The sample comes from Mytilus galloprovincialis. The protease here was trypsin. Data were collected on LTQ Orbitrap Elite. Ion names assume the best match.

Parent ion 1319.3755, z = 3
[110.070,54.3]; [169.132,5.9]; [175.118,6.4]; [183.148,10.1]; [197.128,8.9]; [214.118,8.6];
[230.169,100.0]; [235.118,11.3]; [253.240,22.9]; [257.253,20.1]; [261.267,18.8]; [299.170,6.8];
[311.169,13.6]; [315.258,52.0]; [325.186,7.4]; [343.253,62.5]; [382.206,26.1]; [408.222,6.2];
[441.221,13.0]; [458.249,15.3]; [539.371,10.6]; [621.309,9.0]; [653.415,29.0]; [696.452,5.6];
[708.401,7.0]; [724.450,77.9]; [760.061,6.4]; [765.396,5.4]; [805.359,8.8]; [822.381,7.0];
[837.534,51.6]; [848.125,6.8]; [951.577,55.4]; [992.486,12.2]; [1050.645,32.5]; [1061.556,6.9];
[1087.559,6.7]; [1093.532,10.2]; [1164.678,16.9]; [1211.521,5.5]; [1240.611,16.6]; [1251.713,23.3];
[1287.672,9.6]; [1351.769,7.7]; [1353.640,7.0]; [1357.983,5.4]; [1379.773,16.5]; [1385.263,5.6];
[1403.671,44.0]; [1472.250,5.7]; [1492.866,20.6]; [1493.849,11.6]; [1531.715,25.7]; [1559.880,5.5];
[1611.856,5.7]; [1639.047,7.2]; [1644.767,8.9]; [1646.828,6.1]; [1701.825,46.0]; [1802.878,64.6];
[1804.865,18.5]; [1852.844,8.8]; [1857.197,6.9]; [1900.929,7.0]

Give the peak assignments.
y1	175.12
y3	458.25
y4	621.31
y6	822.38
y8	992.49
y9	1093.53
y10	1240.61
y11	1403.67
y12	1531.72
y14	1701.83
y15	1802.88
b1	343.25
b3	539.37
b4	653.42
b5	724.45
b6	837.53
b7	951.58
b8	1050.65
b9	1164.68
b10	1251.71
b11	1379.77
b12	1492.87
y3-NH3	441.22
y6-NH3	805.36
a1	315.26
a5	696.45
int PV-CO	169.13
int PV	197.13
int VN	214.12
int HP	235.12
int NAI	299.17
int PVN	311.17
int PIN	325.19
int PVNA	382.21
Imm-H	110.07
intact tag	230.17

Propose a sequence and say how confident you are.
[TMT6plex]-IPVNAINVNSQLHPINTVTGLQYFTGLNSYPWR (99%)

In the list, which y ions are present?
y1, y3, y4, y6, y8, y9, y10, y11, y12, y14 and y15.

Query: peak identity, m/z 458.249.
m/z 458.249 corresponds to y3, i.e. the last 3 residues (PWR), charge 1+.

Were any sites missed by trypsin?
Missed sites: 0.

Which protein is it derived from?
Protein TBATA (MGAL_10B048686, A0A8B6BVV3), residues 112 to 144.